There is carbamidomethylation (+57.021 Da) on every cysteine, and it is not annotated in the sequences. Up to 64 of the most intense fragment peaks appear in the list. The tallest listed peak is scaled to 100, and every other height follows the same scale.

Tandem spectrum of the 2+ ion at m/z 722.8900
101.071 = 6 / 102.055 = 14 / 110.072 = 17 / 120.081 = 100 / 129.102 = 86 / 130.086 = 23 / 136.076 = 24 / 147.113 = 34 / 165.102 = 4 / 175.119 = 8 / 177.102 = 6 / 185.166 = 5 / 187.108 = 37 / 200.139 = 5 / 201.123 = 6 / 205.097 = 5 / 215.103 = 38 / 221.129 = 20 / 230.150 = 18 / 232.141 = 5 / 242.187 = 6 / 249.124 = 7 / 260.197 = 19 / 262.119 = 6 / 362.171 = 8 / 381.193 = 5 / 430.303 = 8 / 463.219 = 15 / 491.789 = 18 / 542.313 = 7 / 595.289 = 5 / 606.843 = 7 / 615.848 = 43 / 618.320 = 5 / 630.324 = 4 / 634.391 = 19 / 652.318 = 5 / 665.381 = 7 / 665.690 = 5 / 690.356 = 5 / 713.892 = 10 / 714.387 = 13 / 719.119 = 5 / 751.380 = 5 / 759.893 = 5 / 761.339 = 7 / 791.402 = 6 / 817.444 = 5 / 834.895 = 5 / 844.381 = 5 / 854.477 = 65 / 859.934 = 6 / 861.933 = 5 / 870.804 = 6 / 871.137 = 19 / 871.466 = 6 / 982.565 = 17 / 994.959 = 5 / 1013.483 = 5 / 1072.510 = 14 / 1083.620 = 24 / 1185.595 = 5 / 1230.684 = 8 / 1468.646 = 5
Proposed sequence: DVFTKGYGFGLIK - 0.90
Modified residues: none; Calculated mass: 1443.7762 Da; Error: -7.4 ppm; Explained intensity: 78%; Source protein: Non-selective voltage-gated ion channel VDAC1 (VDAC1, P21796); Species: Homo sapiens; Observed mass: 1443.765 Da
Annotated peaks:
101.071 = 6 ? / 102.055 = 14 ? / 110.072 = 17 ? / 120.081 = 100 immonium F / 129.102 = 86 y1-H2O / 130.086 = 23 y1-NH3 / 136.076 = 24 immonium Y / 147.113 = 34 y1 / 165.102 = 4 ? / 175.119 = 8 ? / 177.102 = 6 GF-CO internal / 185.166 = 5 ? / 187.108 = 37 a2 / 200.139 = 5 ? / 201.123 = 6 ? / 205.097 = 5 GF internal / 215.103 = 38 b2 / 221.129 = 20 FT-CO internal / 230.150 = 18 TK internal / 232.141 = 5 ? / 242.187 = 6 y2-H2O / 249.124 = 7 FT internal / 260.197 = 19 y2 / 262.119 = 6 GFG internal / 362.171 = 8 b3 / 381.193 = 5 ? / 430.303 = 8 y4 / 463.219 = 15 b4 / 491.789 = 18 y9(2+) / 542.313 = 7 y10(2+) / 595.289 = 5 ? / 606.843 = 7 y11-H2O(2+) / 615.848 = 43 y11(2+) / 618.320 = 5 ? / 630.324 = 4 b6-H2O / 634.391 = 19 y6 / 652.318 = 5 ? / 665.381 = 7 y12(2+) / 665.690 = 5 ? / 690.356 = 5 ? / 713.892 = 10 prec-H2O(2+) / 714.387 = 13 prec-NH3(2+) / 719.119 = 5 ? / 751.380 = 5 ? / 759.893 = 5 ? / 761.339 = 7 ? / 791.402 = 6 ? / 817.444 = 5 ? / 834.895 = 5 ? / 844.381 = 5 ? / 854.477 = 65 y8 / 859.934 = 6 ? / 861.933 = 5 ? / 870.804 = 6 ? / 871.137 = 19 ? / 871.466 = 6 ? / 982.565 = 17 y9 / 994.959 = 5 ? / 1013.483 = 5 ? / 1072.510 = 14 b10 / 1083.620 = 24 y10 / 1185.595 = 5 b11 / 1230.684 = 8 y11 / 1468.646 = 5 ?

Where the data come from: Sample from Homo sapiens. The sample: strain: K562; material: nuclear fraction; extract: total protein; method: nanoLC-MS/MS Q Exactive Plus, data-dependent; fraction: unfractionated. Proteins were proteolysed with trypsin. The peptide ions were fragmented by HCD.